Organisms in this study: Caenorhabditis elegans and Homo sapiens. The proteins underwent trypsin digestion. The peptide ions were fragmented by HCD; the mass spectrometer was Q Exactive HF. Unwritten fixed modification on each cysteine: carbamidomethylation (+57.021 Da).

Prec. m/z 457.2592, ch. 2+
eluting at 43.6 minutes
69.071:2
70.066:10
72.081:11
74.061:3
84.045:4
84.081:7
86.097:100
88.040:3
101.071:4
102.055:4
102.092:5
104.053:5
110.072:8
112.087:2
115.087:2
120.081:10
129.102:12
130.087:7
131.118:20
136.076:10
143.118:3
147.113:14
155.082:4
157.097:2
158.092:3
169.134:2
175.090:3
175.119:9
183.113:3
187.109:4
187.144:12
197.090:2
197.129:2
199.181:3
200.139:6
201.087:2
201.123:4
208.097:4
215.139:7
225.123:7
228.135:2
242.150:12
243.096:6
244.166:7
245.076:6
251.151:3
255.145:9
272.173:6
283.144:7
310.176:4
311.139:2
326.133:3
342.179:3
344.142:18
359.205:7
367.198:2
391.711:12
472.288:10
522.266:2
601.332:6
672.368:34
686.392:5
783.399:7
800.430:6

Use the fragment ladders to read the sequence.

The precursor sits at m/z 457.2592 with charge 2+, so the neutral mass is 912.504 Da.

Reading the y ions from the C-terminus, with water plus a proton (19.018) as the start:
y1 175.119: +156.101 = R
y2 272.173: +97.054 = P
y3 359.205: +87.032 = S
y4 472.288: +113.083 = L/I
y5 601.332: +129.044 = E
y6 672.368: +71.036 = A
y7 800.430: +128.062 = Q
Remainder from the last y ion to MH+: 113.08 = L/I

This spectrum was matched to IQAELSPR, which has a computed mass of 912.503 Da. The masses do not tell L from I, so that choice is not read from the ladders.

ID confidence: 0.99
Labelled peaks:
y1 +R	175.119
y2 +P	272.173
y3 +S	359.205
y4 +L	472.288
y5 +E	601.332
y6 +A	672.368
y7 +Q	800.430
b2 +IQ	242.150
y1-NH3	158.092
y2-NH3	255.145
y3-NH3	342.179
y4-NH3^2	228.135
y7-NH3	783.399
y7-H2O^2	391.711
b2-NH3	225.123
internal LS-H2O	183.113
internal AE	201.087
internal LS	201.123
immonium P	70.066
immonium E-H2O	84.045
immonium L/I	86.097
immonium Q	101.071
immonium E	102.055
immonium R-NH3	112.087